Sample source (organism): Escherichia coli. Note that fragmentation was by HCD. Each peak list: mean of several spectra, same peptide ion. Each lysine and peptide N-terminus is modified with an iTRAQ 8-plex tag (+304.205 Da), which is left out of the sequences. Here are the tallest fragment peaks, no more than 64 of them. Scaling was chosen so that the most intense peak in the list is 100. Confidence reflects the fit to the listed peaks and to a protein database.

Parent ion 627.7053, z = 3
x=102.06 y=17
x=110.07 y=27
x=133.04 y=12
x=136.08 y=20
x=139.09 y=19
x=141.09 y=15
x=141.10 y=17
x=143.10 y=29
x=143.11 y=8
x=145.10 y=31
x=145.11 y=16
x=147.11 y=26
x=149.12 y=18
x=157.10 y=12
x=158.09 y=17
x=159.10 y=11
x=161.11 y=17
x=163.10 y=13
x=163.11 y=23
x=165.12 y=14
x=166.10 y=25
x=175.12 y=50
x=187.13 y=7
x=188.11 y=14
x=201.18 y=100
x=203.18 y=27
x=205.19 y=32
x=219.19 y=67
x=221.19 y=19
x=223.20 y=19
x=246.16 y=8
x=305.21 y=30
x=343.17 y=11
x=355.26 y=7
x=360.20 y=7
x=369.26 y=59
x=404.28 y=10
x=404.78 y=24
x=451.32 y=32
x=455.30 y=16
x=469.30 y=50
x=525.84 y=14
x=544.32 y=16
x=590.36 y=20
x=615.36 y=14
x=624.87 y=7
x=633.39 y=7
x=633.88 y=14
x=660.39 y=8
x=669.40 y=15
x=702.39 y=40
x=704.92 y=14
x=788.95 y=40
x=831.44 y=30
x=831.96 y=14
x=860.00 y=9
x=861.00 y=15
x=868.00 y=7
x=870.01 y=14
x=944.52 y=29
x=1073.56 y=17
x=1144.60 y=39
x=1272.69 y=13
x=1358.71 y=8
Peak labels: 102.06 (E immonium); 158.09 (y1-NH3); 175.12 (y1); 246.16 (y2); 305.21 (intact tag); 343.17 (y3-NH3); 360.20 (y3); 369.26 (b1 2+); 404.78 (b2 2+); 469.30 (b3 2+); 525.84 (b4 2+); 544.32 (y5); 590.36 (b5 2+); 615.36 (y6); 624.87 (b6-H2O 2+); 633.88 (b6 2+); 660.39 (b7-H2O 2+); 669.40 (b7 2+); 702.39 (y7); 704.92 (b8 2+); 831.44 (y8); 944.52 (y9); 1073.56 (y10); 1144.60 (y11)
Candidate: KAELESAALNAR (99%)
Chemical formula: C67[13C]14H141N23[15N]2O25 | Explained intensity: 40% | Species: Escherichia coli